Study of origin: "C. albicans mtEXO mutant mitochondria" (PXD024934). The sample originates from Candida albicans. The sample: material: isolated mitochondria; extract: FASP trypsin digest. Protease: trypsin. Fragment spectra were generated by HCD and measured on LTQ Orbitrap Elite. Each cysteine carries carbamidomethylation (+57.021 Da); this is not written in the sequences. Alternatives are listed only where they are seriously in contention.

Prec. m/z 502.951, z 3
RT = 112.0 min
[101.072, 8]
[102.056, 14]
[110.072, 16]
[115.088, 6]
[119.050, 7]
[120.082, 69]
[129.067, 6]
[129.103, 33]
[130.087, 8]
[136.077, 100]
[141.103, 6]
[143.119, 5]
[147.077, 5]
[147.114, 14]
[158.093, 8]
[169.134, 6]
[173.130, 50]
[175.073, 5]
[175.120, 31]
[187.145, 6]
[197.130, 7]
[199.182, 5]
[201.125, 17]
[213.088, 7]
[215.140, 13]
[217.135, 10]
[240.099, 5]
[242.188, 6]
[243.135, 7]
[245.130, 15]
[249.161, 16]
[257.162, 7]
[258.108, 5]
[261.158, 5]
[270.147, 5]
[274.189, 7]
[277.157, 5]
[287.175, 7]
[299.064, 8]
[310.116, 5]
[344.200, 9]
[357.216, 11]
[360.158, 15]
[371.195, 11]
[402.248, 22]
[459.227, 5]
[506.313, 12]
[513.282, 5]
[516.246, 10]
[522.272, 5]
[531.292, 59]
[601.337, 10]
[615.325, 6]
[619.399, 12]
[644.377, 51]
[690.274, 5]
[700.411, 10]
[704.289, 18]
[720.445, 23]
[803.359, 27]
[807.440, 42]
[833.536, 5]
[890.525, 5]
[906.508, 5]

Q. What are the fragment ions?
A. y1 175.12, y2 274.19, y3 402.25, y4 531.29, y5 644.38, y6 807.44, y7 906.51, b2 242.19, b3 357.22, b5 601.34, b6 700.41, y1-NH3 158.09, y2-NH3 257.16, y4-H2O 513.28, int(DP) 213.09, int(LE-CO) 215.14, int(PF-CO) 217.14, int(EQ-H2O) 240.10, int(LE) 243.14, int(PF) 245.13, int(YL-CO) 249.16, int(EQ) 258.11, int(YL) 277.16, int(PFV) 344.20, int(DPF) 360.16, int(LEQ) 371.20, int(DPFV) 459.23, immonium Q 101.07, immonium E 102.06, immonium F 120.08, immonium Y 136.08

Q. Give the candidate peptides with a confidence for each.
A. LKDPFVYLEQVR
P(correct): 99%
Other possibilities: none